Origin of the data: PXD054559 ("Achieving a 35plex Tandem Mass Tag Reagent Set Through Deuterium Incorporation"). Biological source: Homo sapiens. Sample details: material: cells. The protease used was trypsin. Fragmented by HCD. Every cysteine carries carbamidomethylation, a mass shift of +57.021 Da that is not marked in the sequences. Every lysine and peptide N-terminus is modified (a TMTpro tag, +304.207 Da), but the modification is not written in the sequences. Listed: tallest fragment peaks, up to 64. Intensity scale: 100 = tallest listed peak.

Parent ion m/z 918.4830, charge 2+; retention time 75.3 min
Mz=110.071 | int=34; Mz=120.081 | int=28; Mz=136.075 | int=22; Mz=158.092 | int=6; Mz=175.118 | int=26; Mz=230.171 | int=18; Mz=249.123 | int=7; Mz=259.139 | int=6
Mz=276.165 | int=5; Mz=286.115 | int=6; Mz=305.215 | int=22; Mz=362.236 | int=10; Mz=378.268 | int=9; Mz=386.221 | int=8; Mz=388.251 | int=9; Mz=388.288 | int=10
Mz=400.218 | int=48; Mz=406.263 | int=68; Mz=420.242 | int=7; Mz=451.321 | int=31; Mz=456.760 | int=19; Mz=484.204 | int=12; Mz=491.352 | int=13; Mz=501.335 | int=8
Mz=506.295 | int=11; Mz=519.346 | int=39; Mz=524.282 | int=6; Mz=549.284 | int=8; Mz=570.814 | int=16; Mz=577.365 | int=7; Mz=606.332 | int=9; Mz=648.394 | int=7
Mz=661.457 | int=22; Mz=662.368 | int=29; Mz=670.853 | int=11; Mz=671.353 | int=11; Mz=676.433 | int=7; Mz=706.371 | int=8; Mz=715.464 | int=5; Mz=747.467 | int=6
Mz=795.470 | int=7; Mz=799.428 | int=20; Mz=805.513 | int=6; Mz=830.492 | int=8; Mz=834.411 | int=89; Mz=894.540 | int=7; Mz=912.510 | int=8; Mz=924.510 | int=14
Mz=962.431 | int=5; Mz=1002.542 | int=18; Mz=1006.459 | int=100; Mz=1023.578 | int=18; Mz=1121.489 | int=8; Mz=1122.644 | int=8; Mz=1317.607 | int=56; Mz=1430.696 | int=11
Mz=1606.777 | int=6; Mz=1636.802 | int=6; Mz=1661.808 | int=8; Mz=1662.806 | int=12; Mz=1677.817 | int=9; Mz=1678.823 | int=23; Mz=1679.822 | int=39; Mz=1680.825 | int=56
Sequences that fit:
  TIPVDGDYFTFTR	confident
Monoisotopic mass: 1834.9426 Da
Matched intensity: 50%
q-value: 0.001
Protein's organism: Homo sapiens
Order taken from the database: P3-V4, G6-D7, T10-F11
Peaks accounted for: 120.081 imm(F) | 136.075 imm(Y) | 158.092 y1-NH3 | 175.118 y1 | 249.123 internal FT | 259.139 y2-NH3 | 276.165 y2 | 305.215 cleaved tag | 378.268 a1 | 406.263 b1 | 484.204 internal PVDGD | 491.352 a2 | 501.335 b2-H2O | 519.346 b2 | 524.282 y4 | 671.353 y5 | 715.464 b4 | 830.492 b5 | 834.411 y6 | 1002.542 b7 | 1006.459 y8 | 1121.489 y9 | 1317.607 y11 | 1430.696 y12